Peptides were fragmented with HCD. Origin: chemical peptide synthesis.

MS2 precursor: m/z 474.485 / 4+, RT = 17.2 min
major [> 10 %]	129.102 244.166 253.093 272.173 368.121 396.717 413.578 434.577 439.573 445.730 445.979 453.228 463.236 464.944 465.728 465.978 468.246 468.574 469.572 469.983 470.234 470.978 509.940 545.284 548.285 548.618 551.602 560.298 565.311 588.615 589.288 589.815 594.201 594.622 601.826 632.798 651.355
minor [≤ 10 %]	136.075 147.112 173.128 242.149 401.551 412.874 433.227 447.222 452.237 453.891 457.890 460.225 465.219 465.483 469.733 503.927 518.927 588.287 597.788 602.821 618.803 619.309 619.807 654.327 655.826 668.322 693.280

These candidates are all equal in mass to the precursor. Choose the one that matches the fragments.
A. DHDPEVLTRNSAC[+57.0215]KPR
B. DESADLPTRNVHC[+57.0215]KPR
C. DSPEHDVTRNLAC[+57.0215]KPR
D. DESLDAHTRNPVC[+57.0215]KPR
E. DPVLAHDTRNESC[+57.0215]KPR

A. Matched ions (b and y): 15 for A, 3 for B, 4 for C, 3 for D and 3 for E.

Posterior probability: 99%
What each peak is: 470.23 (p-NH3⁴⁺), 469.98 (p-H2O⁴⁺), 509.94 (y(13)³⁺), 548.62 (y(14)³⁺ M+1), 601.83 (y(10)²⁺), 548.29 (y(14)³⁺), 545.28 (y(9)²⁺), 589.29 (b(10)²⁺), 445.73 (y(15)⁴⁺), 253.09 (b(2)), 368.12 (b(3)), 651.36 (y(11)²⁺), 445.98 (y(15)⁴⁺ M+1), 434.58 (y(11)³⁺), 560.30 (y(4)), 272.17 (y(2)), 632.80 (b(11)²⁺), 668.32 (b(12)²⁺), 693.28 (b(6)), 401.55 (y(10)³⁺)